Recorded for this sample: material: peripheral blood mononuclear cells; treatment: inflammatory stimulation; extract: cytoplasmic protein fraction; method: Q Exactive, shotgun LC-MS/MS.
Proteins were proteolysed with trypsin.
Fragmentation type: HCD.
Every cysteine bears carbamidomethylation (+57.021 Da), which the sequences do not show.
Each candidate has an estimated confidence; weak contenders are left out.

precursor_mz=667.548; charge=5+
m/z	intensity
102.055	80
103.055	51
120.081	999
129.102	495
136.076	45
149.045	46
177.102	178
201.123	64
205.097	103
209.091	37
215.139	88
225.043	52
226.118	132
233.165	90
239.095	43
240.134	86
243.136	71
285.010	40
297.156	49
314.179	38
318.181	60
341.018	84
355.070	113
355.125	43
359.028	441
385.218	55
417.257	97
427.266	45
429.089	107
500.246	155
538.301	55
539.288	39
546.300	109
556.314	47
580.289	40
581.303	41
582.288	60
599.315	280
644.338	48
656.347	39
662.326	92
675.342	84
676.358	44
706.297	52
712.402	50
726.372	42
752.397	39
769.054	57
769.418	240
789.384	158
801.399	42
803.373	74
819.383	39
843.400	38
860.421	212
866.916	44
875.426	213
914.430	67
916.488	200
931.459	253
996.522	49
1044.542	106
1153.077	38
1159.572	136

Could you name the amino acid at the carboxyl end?
Lysine, K.

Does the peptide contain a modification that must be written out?
Negative.

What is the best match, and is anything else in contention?
KQQDVLGFLEANKIGFEEKDIAANEENRK (very strong, 99%)

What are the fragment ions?
b2-H2O(2+)	120.081
y1-H2O	129.102
b5	599.315
y8	931.459
b7	769.418
y15(2+)	875.426
y7	860.421
b8	916.488
internal-GF-CO	177.102
y6	789.384
b4	500.246
y10	1159.572
y4	546.300
y9	1044.542
internal-GF	205.097
y3	417.257
internal-LE-CO	215.139
b2-NH3	240.134
y5	675.342
imm E	102.055
internal-LE	243.136
y8-NH3	914.430
internal-LGF	318.181
b5-NH3	582.288
y20(3+)	769.054
b3	385.218
b6	712.402
y11(2+)	644.338
internal-ANKI	427.266
y15-NH3(2+)	866.916
b5-H2O	581.303
y10(2+)	580.289
b7-NH3	752.397
y20(2+)	1153.077
y7-NH3	843.400

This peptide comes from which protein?
Adapter SH3BGRL (SH3BGRL, O75368), residues 19 to 47.

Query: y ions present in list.
y3, y4, y5, y6, y7, y8, y9, y10, y11, y15 and y20.

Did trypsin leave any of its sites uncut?
Uncut after K1, K13, K19 and R28; total 4.